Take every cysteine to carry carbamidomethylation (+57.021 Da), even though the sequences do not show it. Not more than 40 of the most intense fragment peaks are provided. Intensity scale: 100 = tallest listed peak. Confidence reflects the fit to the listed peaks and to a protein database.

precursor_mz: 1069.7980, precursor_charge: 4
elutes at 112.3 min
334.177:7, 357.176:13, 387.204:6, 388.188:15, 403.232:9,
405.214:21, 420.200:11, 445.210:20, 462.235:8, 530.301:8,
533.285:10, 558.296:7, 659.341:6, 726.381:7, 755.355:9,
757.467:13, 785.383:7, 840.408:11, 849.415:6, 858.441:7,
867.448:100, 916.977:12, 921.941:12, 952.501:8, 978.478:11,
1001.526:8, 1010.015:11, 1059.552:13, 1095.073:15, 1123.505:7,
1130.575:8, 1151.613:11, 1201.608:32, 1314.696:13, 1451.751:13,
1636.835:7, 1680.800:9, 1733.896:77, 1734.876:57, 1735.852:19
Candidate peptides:
#1 QYLGITAEGAAHADELGYLLAVDAVPGQHIAEEDQLIIDR with an M+1 precursor, strong, 90%
PTMs: none
Matched intensity: 85%
Cleavages seen: 18 of 39
Neutral mass: 4275.163 Da (M+1 peak)
Fragment matches: int(YLG) 334.177 | int(DQL) 357.176 | b3-H2O+ 387.204 | b3-NH3+ 388.188 | y3+ 403.232 | b3+ 405.214 | int(PGQH) 420.200 | b4-NH3+ 445.210 | b4+ 462.235 | int(PGQHI) 533.285 | b5-NH3+ 558.296 | b6-NH3+ 659.341 | y12++ 726.381 | b15-H2O++ 755.355 | y6+ 757.467 | b17-H2O++ 840.408 | b17++ 849.415 | b8-H2O+ 858.441 | y15++ 867.448 | y16++ 916.977 | b18-H2O++ 921.941 | y17++ 952.501 | b19-H2O++ 978.478 | y8+ 1001.526 | y18++ 1010.015 | y19++ 1059.552 | y20++ 1095.073 | y9+ 1130.575 | y21++ 1151.613 | y10+ 1201.608 | y11+ 1314.696 | y12+ 1451.751 | y14+ 1636.835 | b17-NH3+ 1680.800 | y15+ 1733.896

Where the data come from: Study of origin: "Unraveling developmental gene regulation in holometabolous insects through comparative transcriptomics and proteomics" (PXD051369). Material from Bombyx mori was analysed. The digesting enzyme was trypsin. Acquired on Orbitrap Exploris 480 with HCD.